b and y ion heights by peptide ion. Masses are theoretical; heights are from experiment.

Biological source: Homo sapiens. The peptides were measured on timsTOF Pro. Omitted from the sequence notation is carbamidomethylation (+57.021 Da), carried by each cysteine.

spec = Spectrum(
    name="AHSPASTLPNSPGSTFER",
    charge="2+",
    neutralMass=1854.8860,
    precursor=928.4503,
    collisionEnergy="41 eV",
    productMz=np.array([209.103, 296.135, 451.230, 464.225, 551.257, 552.278, 639.310, 652.305, 696.331, 765.389, 793.384, 976.485, 994.459, 1063.517, 1091.512, 1204.596, 1217.591, 1304.623, 1305.643, 1560.765, 1647.797, 1681.782]),
    relInt=np.array([785, 999, 265, 897, 438, 255, 102, 265, 204, 591, 214, 204, 275, 622, 500, 540, 438, 224, 265, 489, 387, 235]),
    label=["b(2)+", "b(3)+", "y(3)+", "b(5)+", "b(6)+", "y(4)+", "y(5)+", "b(7)+", "y(6)+", "b(8)+", "y(7)+", "b(10)+", "y(9)+", "b(11)+", "y(10)+", "y(11)+", "b(13)+", "b(14)+", "y(12)+", "y(15)+", "y(16)+", "b(17)+"]
)

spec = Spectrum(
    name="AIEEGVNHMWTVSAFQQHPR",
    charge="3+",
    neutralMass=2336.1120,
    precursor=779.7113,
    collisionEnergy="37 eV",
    productMz=np.array([272.172, 314.171, 406.712, 409.231, 442.230, 485.746, 500.235, 535.281, 537.289, 584.266, 585.804, 599.304, 634.790, 665.348, 678.844, 684.324, 713.346, 727.840, 812.416, 812.894, 850.405, 869.915, 883.453, 919.449, 947.960, 970.485, 981.446, 1012.481, 1033.481, 1069.554, 1077.003, 1133.545, 1167.525, 1170.601, 1367.641, 1454.673, 1487.721]),
    relInt=np.array([554, 418, 536, 372, 608, 263, 227, 200, 427, 690, 509, 109, 472, 999, 118, 309, 254, 291, 490, 509, 481, 826, 944, 91, 118, 518, 91, 445, 227, 799, 954, 236, 263, 363, 100, 445, 91]),
    label=["y(2)+", "b(3)+", "y(6)++", "y(3)+", "y(7)++", "y(8)++", "b(5)+", "y(9)++", "y(4)+", "b(10)++", "y(10)++", "b(6)+", "b(11)++", "y(5)+", "y(11)++", "b(12)++", "b(7)+", "b(13)++", "y(6)+", "y(13)++", "b(8)+", "y(14)++", "y(7)+", "y(15)++", "y(16)++", "y(8)+", "b(9)+", "y(17)++", "b(18)++", "y(9)+", "y(18)++", "y(19)++", "b(10)+", "y(10)+", "b(12)+", "b(13)+", "y(12)+"]
)

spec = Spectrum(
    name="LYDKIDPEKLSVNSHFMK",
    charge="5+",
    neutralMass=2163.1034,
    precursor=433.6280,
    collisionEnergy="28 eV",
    productMz=np.array([278.153, 325.160, 382.181, 423.224, 425.222, 475.232, 520.277, 531.774, 562.281, 633.361, 649.313, 748.388, 763.356, 862.424, 949.456, 1062.540]),
    relInt=np.array([590, 590, 340, 238, 988, 999, 136, 613, 250, 795, 863, 114, 613, 114, 693, 681]),
    label=["y(2)+", "y(5)++", "y(6)++", "b(7)++", "y(3)+", "y(8)++", "b(4)+", "y(9)++", "y(4)+", "b(5)+", "y(5)+", "b(6)+", "y(6)+", "y(7)+", "y(8)+", "y(9)+"]
)

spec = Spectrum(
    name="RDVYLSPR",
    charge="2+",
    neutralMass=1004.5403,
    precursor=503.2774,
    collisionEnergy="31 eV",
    productMz=np.array([272.135, 272.172, 359.204, 371.204, 472.288, 534.267, 635.351, 647.351, 734.383, 734.420, 831.436, 849.446]),
    relInt=np.array([999, 67, 380, 253, 386, 939, 519, 626, 260, 420, 313, 633]),
    label=["b(2)+", "y(2)+", "y(3)+", "b(3)+", "y(4)+", "b(4)+", "y(5)+", "b(5)+", "b(6)+", "y(6)+", "b(7)+", "y(7)+"]
)